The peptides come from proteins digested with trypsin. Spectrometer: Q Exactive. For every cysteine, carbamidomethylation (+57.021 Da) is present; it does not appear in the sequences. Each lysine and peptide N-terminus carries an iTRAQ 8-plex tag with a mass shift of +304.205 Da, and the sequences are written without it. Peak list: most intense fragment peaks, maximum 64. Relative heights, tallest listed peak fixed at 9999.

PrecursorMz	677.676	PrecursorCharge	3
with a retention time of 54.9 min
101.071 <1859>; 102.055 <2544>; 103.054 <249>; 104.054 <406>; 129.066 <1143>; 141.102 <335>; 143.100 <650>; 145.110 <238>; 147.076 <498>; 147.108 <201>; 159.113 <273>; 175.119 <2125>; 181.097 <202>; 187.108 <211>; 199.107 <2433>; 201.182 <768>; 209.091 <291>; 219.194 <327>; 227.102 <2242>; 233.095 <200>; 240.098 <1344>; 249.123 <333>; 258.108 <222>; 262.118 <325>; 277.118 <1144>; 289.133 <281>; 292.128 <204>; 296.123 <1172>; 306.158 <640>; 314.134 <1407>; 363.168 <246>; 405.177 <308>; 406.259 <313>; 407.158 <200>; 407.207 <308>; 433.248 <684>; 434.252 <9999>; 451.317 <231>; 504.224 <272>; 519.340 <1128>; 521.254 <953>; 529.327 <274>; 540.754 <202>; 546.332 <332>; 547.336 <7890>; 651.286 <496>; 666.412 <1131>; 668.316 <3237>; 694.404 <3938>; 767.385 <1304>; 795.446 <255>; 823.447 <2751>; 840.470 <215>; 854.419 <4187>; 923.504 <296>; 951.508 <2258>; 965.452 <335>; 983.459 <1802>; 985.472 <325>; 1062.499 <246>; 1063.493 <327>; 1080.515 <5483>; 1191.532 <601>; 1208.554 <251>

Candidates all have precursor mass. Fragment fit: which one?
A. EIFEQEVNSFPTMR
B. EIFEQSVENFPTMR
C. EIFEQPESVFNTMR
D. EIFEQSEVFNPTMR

Select C (EIFEQPESVFNTMR).

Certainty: secure, 99%
Peak assignments:
434.252  b1
547.336  b2
1080.515  y9
854.419  y7
694.404  b3
668.316  y5
823.447  b4
102.055  immonium E
199.107  internal PE-CO
951.508  b5
227.102  internal PE
175.119  y1
101.071  immonium Q
983.459  y8
314.134  internal PES
240.098  internal EQ-H2O
767.385  y6
296.123  internal PES-H2O
277.118  internal FE
666.412  a3
519.340  a2
521.254  y4
306.158  y2
1191.532  y10-NH3
651.286  y5-NH3
104.054  immonium M
965.452  y8-H2O
249.123  internal FE-CO
1063.493  y9-NH3
262.118  internal FN
406.259  a1
405.177  internal FEQ
407.207  y3
209.091  internal PE-H2O
289.133  y2-NH3
529.327  b2-H2O
159.113  internal SV-CO
504.224  y4-NH3
1208.554  y10
363.168  internal FNT
1062.499  y9-H2O
258.108  internal EQ
187.108  internal SV
540.754  y9++
233.095  internal TM